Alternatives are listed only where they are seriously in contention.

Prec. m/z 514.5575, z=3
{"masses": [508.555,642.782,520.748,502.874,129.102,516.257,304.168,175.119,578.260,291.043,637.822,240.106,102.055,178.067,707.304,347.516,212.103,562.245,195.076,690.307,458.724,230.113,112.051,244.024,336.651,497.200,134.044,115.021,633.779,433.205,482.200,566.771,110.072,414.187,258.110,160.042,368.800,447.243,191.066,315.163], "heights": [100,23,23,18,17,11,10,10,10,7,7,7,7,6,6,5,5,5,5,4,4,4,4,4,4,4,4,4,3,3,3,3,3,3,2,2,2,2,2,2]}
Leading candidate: QEEDGRHQEEER - high, 99%
Modifications: none | Monoisotopic mass: 1540.6502 Da | Share of listed intensity explained: 61% | Cleavages seen: 9 of 11 | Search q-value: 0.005 | Order taken from the database: G5-R6
Annotation:
y1 175.12
y3 433.21
y4 562.25
y5 690.31
y6(2+) 414.19
y8(2+) 520.75
y9(2+) 578.26
y10(2+) 642.78
y11(2+) 707.30
b2 258.11
y5-H2O(2+) 336.65
y10-H2O(2+) 633.78
b8-NH3(2+) 482.20
a2 230.11
precursor-H2O(3+) 508.56
immonium E 102.06
immonium H 110.07

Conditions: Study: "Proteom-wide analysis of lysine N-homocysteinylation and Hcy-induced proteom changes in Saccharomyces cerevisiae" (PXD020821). Proteolysis was carried out with trypsin. Instrument | Q Exactive.